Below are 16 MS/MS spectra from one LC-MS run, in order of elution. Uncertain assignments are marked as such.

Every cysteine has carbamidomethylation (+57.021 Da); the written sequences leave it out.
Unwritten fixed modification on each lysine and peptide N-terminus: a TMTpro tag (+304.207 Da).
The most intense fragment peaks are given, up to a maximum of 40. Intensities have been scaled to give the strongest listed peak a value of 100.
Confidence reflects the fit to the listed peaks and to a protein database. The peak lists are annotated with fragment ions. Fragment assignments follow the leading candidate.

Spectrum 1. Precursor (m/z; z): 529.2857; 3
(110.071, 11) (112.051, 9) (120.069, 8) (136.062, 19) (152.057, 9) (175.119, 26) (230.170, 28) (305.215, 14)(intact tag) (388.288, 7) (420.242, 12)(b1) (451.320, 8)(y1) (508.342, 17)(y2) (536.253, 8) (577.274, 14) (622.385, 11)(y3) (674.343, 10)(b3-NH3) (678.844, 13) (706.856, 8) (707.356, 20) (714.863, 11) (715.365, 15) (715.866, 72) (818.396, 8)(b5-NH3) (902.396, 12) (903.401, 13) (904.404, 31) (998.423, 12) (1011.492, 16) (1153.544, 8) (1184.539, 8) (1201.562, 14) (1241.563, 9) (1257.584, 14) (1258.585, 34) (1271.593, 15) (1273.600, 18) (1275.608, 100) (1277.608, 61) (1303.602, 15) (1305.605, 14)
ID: DRDSGENGK
ID confidence: 0.90
Alternatives: none in contention
Precursor error: -0.0 ppm

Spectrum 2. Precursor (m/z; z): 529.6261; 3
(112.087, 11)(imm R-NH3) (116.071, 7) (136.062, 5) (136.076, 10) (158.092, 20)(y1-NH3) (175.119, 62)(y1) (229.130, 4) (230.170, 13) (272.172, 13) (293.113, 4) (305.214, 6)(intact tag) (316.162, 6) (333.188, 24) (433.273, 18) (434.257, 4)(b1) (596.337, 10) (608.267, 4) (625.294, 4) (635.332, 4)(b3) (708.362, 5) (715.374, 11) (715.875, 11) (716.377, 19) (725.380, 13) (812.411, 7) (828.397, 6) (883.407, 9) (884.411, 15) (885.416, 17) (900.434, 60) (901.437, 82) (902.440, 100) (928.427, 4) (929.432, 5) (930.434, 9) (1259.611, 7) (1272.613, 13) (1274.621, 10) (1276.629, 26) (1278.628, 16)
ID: ENSESEKR
ID confidence: 0.90
Alternatives: none in contention
Precursor error: +0.5 ppm

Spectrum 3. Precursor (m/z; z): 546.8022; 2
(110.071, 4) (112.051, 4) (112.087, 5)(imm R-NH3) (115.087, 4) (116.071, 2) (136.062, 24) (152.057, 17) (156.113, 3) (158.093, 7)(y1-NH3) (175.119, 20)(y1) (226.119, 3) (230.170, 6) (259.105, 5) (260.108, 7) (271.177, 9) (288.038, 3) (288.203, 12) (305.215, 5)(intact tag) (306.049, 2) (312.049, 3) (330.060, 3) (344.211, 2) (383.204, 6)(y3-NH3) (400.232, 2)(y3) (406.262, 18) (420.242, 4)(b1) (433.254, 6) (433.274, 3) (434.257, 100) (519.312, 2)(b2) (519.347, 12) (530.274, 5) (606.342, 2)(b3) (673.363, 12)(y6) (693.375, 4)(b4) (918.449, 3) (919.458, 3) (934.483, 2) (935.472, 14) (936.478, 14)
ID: DVSSPQR
ID confidence: 0.95
Alternatives: none in contention
Precursor error: +0.2 ppm

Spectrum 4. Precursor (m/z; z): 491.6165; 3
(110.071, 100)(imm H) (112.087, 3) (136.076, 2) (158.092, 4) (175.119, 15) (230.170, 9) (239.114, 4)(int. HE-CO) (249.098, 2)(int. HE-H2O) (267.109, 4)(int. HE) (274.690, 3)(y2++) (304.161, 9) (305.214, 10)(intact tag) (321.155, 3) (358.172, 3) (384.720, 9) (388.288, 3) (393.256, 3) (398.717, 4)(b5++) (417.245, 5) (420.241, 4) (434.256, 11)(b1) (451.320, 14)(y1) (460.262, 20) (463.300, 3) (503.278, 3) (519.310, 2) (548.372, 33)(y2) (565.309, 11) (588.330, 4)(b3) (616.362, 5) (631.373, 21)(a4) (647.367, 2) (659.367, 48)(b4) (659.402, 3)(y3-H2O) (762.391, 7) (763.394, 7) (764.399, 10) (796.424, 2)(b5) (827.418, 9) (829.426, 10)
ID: EGPAHEPK
ID confidence: 0.99
Alternatives: none in contention
Precursor error: -0.2 ppm

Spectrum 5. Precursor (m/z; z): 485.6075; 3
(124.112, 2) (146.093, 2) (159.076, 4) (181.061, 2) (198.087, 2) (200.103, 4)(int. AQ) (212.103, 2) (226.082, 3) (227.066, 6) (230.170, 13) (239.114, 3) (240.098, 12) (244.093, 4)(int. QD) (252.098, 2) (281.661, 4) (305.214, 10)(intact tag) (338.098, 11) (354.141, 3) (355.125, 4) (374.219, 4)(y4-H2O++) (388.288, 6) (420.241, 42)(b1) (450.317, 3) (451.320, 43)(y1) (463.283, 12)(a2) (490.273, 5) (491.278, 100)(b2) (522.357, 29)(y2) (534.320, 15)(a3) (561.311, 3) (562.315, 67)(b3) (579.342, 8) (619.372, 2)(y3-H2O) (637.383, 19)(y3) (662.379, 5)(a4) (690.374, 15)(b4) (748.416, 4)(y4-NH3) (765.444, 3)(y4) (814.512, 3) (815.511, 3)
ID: DAAQQDAK
ID confidence: 0.99
Alternatives: none in contention
Precursor error: -1.1 ppm

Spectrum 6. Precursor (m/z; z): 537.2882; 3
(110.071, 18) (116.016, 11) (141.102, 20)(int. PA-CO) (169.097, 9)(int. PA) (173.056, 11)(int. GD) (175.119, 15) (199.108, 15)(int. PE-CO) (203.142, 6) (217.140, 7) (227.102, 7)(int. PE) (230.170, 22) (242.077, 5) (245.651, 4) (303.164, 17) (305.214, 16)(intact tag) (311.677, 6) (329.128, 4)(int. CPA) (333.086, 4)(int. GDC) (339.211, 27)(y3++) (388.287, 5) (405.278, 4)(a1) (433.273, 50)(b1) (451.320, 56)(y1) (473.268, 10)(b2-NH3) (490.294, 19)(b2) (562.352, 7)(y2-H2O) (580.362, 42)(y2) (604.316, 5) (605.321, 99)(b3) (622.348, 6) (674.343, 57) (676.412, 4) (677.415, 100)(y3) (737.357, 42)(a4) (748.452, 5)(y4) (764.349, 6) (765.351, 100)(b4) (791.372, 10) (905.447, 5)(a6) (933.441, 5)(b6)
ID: QGDCPAPEK
ID confidence: 0.99
Alternatives: none in contention
Precursor error: +0.1 ppm

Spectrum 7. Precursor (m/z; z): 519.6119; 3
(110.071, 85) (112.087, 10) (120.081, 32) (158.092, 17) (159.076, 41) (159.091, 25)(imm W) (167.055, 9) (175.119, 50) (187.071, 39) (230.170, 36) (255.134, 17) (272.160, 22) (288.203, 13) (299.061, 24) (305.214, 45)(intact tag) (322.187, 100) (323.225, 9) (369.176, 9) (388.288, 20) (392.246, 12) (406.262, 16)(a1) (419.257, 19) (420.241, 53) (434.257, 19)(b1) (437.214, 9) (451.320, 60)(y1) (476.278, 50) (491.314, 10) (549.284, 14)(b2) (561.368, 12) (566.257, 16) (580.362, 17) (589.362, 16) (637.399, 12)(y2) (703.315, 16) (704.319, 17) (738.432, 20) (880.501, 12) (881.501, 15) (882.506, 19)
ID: EDQGGEWK
ID confidence: 0.99
Alternatives: none in contention
Precursor error: +0.7 ppm
Probable second peptide in the scan: NGLM[Oxidation]DHEDFR (3+), giving y1 175.119, y2 322.187, y3 437.214, b2 476.278, y4 566.257, b3 589.362, y5 703.315

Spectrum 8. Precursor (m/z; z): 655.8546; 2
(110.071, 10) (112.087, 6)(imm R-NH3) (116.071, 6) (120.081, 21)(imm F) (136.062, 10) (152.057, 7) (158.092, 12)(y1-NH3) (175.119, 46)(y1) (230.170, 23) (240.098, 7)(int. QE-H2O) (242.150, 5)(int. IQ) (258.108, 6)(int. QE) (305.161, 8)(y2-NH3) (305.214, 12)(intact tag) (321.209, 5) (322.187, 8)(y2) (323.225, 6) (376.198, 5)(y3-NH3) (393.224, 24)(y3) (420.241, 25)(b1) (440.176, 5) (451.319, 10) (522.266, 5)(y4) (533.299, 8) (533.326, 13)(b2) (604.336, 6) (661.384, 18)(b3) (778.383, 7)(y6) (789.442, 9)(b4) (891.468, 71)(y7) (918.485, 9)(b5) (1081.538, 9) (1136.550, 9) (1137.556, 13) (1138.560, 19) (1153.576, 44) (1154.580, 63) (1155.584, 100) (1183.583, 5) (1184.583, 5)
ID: DIQQEAFR
ID confidence: 0.99
Alternatives: none in contention
Precursor error: -0.3 ppm

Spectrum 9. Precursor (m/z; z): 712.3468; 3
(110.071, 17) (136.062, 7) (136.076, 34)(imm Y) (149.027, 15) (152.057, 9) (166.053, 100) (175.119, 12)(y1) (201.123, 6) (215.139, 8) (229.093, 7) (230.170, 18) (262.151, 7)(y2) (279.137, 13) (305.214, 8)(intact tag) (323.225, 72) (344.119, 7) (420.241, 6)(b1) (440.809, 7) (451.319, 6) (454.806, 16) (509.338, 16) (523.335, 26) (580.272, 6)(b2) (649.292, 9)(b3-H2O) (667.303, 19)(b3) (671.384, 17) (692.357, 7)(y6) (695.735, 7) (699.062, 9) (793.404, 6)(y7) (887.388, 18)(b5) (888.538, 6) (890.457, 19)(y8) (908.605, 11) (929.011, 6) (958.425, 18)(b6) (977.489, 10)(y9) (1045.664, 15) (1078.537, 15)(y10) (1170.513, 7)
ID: DCSYGAVTSPTSTLESR
ID confidence: 0.99
Alternatives: none in contention
Precursor error: +0.6 ppm

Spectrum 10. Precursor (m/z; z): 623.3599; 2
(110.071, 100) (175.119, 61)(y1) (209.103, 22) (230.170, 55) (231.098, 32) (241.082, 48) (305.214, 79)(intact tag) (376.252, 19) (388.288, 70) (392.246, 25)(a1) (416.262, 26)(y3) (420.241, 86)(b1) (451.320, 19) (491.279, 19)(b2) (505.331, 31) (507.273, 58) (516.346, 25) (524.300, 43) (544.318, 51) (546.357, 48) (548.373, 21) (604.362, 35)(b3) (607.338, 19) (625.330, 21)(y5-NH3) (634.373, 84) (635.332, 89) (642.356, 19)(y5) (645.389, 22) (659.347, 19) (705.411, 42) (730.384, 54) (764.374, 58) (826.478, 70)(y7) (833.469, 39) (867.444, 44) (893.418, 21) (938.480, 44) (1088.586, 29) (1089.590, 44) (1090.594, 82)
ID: DALPELQR
ID confidence: 0.95
Alternatives: none in contention
Precursor error: +0.2 ppm
Probable second peptide in the scan: SLEAQVAHADQQLR (3+), giving b2 505.331, y4 544.318, b3 634.373, y5 659.347, b4 705.411, y6 730.384, b5 833.469, y7 867.444, y8 938.480

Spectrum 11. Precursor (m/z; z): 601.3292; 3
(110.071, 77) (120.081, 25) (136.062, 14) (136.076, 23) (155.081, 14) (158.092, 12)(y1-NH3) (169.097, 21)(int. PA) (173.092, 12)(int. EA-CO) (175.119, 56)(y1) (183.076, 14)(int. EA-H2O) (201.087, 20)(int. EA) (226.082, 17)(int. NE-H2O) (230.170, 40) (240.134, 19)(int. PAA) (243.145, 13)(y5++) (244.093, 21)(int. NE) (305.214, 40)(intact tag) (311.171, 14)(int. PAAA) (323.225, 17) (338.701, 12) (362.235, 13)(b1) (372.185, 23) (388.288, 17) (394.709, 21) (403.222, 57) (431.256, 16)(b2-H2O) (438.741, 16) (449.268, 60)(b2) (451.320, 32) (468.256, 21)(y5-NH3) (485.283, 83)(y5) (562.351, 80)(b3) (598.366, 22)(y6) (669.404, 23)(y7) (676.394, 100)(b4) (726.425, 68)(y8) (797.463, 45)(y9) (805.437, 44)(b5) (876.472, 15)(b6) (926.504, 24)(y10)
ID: GSLNEAEAGALPAAAR
ID confidence: 0.99
Alternatives: none in contention
Precursor error: +0.2 ppm

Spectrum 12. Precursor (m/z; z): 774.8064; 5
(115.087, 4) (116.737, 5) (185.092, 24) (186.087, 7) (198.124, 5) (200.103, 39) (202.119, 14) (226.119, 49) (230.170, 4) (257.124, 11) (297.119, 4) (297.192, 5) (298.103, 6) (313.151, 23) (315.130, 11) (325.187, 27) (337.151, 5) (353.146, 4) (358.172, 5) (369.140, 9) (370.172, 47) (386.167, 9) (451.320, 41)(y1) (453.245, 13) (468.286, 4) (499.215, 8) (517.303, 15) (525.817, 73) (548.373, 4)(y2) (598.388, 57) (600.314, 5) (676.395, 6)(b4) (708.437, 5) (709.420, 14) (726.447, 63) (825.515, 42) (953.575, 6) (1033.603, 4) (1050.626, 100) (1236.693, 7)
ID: ATAQPPTETGESSQAEENIEAVDETKPK
ID confidence: 0.60
Alternatives: DFRTACEETKTGICLLQDGNQEPFK, 0.10

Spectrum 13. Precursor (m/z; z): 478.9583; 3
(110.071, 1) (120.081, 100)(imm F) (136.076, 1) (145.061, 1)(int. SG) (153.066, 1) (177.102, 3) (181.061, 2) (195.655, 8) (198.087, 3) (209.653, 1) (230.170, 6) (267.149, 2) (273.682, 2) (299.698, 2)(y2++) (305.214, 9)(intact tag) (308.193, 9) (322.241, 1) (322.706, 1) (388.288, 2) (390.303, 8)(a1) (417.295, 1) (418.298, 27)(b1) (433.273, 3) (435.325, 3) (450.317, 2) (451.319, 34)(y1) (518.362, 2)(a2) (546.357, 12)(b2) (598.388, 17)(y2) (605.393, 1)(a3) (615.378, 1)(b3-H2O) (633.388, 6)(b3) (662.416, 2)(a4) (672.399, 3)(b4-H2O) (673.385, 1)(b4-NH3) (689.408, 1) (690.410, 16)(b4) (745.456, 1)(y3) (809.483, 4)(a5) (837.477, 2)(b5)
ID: IQSGFFK
ID confidence: 0.99
Alternatives: none in contention
Precursor error: +0.2 ppm

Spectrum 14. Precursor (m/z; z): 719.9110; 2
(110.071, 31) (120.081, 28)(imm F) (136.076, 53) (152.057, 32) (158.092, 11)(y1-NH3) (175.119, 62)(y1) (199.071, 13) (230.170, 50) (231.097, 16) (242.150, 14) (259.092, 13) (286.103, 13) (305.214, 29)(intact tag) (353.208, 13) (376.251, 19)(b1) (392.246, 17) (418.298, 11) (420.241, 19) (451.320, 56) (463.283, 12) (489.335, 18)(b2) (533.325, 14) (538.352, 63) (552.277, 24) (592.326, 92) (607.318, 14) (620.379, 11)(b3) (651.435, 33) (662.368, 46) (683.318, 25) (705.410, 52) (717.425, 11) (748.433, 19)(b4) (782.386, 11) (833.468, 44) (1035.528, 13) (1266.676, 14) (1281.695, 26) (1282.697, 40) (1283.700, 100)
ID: ALMQFAVAQR
ID confidence: 0.90
Alternatives: none in contention
Precursor error: -0.9 ppm

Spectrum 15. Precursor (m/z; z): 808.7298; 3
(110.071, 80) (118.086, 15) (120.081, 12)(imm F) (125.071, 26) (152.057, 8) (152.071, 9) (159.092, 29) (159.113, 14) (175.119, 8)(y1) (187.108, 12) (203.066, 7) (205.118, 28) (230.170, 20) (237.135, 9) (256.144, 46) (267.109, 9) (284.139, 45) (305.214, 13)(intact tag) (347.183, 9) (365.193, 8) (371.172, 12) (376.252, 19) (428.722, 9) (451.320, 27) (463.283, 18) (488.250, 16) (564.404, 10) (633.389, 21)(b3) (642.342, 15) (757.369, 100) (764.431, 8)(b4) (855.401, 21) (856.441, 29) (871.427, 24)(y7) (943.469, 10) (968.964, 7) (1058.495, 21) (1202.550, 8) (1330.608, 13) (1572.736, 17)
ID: TVQMAENFVNDPENEINR
ID confidence: 0.60
Alternatives: none in contention

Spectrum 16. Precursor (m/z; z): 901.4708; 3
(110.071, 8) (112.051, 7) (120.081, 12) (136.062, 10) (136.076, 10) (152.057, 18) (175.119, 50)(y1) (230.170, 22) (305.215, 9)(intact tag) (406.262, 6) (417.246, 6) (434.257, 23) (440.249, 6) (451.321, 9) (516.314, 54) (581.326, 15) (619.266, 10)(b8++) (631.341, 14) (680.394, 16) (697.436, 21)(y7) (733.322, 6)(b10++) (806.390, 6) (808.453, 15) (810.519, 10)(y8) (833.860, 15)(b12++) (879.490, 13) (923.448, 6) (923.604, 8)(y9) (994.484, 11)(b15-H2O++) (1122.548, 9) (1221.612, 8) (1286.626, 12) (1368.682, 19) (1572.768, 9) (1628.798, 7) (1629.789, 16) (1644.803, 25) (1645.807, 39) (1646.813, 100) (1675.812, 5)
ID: DRDNDSDDVESNLLLPAGIALR
ID confidence: 0.90
Alternatives: none in contention
Precursor error: +2.3 ppm

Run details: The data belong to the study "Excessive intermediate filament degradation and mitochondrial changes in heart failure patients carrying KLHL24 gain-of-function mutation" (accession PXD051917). Source species: Homo sapiens. The enzyme used for digestion was trypsin. Spectra were acquired by HCD fragmentation; the instrument was Orbitrap Exploris 480.